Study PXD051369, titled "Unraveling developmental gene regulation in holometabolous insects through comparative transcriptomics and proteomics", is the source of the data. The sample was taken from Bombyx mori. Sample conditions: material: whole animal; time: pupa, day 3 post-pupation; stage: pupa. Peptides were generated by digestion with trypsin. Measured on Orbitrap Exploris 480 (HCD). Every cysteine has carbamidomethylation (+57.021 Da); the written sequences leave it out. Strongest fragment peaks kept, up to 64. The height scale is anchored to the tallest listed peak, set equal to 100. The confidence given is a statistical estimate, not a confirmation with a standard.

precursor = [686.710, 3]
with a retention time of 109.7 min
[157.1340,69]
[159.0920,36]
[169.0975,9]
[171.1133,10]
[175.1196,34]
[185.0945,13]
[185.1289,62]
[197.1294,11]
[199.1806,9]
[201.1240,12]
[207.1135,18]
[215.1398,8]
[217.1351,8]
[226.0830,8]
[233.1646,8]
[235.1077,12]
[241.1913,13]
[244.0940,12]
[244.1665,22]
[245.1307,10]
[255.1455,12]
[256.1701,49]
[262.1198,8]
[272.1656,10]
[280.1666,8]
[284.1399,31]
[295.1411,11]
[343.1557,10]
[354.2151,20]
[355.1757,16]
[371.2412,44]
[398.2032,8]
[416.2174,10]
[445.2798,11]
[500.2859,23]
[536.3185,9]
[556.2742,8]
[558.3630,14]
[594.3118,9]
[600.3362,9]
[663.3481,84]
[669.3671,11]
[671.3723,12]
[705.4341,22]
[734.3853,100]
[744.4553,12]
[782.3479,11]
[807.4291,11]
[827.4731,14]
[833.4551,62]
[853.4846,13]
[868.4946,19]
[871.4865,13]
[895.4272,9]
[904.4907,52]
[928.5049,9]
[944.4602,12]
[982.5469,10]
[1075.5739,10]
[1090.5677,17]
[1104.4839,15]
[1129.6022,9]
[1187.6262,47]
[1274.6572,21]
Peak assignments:
  734.3853 y6
  663.3481 y5
  157.1340 a2
  833.4551 y7
  185.1289 b2
  904.4907 y8
  1187.6262 y10
  371.2412 y3
  159.0920 immonium W
  175.1196 y1
  284.1399 internal PW
  500.2859 y4
  1274.6572 y11
  354.2151 y3-NH3
  207.1135 internal AY-CO
  1090.5677 y9
  355.1757 internal PWA
  185.0945 internal SP
  853.4846 b10-H2O
  871.4865 b10
  201.1240 internal LS
  235.1077 internal AY
  671.3723 b8
  197.1294 internal PV
  171.1133 internal AV
  600.3362 b7
  594.3118 y10(2+)
Candidate: AIALSGSALSPWAVAYEPVR [very likely]
Mods: none; Formula: C95H148N24O27; Calculated mass: 2057.0946 Da; Explained intensity: 65%; Protein: Carboxylesterase ae27 (101742710, H9IX58); Residues: 214-233; Observed mass: 2057.108 Da